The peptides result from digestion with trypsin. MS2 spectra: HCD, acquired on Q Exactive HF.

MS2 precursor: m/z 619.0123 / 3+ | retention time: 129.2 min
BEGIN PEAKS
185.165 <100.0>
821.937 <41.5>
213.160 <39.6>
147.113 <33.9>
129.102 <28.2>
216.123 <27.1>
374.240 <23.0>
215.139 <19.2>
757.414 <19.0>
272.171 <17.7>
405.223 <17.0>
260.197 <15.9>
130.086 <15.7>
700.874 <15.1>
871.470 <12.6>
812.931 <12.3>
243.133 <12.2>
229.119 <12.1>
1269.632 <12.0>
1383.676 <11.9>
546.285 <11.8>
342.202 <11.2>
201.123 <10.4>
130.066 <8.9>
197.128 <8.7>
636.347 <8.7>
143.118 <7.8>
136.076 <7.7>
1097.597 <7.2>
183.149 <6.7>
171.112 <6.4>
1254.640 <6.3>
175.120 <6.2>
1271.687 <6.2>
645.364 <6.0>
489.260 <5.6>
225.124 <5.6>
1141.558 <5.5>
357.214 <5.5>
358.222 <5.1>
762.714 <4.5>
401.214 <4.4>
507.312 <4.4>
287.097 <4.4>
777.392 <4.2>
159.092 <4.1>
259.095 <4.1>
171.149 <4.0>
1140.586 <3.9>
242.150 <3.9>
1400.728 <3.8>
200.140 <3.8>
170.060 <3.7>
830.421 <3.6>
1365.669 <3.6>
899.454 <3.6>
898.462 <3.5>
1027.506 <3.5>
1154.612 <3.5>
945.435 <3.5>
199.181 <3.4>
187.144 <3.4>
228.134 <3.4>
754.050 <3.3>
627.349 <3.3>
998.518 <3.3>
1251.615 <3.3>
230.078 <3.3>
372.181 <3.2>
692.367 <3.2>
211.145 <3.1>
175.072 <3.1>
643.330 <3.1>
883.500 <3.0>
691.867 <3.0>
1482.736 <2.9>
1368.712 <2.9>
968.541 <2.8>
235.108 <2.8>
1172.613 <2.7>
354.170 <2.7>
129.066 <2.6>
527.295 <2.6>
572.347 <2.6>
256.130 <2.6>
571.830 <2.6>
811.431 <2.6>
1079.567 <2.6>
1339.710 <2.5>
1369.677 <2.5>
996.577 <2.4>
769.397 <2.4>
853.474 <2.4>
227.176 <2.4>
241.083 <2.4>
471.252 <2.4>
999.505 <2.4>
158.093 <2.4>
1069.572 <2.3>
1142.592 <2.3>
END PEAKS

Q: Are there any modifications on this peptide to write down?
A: Yes, it is modified: deamidation on N13.

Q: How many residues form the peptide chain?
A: Length: 16 residues.

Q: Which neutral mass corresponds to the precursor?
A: 1854.015 Da = 3 × (m/z − 1.00728).

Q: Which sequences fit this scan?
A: IVELEEELRVVGN(+0.98)NLK
Confidence: 98%

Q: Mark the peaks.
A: 147.113: y1 +K; 260.197: y2 +L; 374.240: y3 +N; 546.285: y5 +GN(+0.98); 645.364: y6 +V; 507.312: y9++ +LRV; 571.830: y10++ +E; 1271.687: y11 +E; 636.347: y11++; 1400.728: y12 +E; 700.874: y12++; 757.414: y13++ +L; 821.937: y14++ +E; 871.470: y15++ +V; 213.160: b2 +IV; 342.202: b3 +E; 129.102: y1-H2O; 130.086: y1-NH3; 357.214: y3-NH3; 883.500: y8-NH3; 996.577: y9-NH3; 627.349: y11-H2O++; 691.867: y12-H2O++; 692.367: y12-NH3++; 812.931: y14-H2O++; 185.165: a2; 200.140: int NL-CO; 201.123: int VE-CO; 215.139: int EL-CO; 225.124: int EL-H2O; 228.134: int NL; 229.119: int VE; 230.078: int N(+0.98)N; 241.083: int EE-H2O; 243.133: int EL; 259.095: int EE; 287.097: int GN(+0.98)N

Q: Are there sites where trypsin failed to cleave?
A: No cut occurred after R9, so the count is 1.

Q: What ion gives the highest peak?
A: Ion a2 is the peak at m/z 185.165: the first 2 residues (IV), charge 1+, minus CO.

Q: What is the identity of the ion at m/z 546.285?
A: The peak at m/z 546.285 is the ion y5, which here means the last 5 residues (GNNLK), charge 1+.

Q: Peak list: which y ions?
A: y1, y2, y3, y5, y6, y9, y10, y11, y12, y13, y14 and y15.